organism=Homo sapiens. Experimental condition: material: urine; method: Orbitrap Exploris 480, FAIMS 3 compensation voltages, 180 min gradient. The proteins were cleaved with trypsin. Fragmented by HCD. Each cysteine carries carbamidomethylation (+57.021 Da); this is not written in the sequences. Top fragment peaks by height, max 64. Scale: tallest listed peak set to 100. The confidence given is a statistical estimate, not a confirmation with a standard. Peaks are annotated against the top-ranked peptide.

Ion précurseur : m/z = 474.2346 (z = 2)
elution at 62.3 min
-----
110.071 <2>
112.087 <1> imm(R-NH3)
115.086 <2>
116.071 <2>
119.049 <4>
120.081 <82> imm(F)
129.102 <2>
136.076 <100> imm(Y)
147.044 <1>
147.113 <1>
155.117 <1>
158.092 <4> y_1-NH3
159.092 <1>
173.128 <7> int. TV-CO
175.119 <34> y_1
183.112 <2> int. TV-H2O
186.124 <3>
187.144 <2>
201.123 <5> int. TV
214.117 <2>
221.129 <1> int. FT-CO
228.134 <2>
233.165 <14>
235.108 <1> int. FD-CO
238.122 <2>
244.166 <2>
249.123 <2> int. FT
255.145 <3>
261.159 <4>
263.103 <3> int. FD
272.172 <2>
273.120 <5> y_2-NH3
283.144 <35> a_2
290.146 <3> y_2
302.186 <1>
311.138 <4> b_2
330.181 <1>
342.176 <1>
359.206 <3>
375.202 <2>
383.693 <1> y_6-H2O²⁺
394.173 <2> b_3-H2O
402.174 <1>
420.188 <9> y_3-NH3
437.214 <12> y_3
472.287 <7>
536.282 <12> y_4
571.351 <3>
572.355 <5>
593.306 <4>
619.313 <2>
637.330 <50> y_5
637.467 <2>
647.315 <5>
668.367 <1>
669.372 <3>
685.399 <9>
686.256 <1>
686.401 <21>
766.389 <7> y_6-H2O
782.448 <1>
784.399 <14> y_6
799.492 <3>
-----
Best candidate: YFTVFDR [almost certain]
Elemental formula: C46H62N10O12; Precursor mass error: -0.2 ppm; Intensity explained: 75%; Backbone bonds with an ion: 6 of 6; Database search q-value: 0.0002; Peptide ends: one end was not made by the enzyme; Residues whose order the peaks leave open: none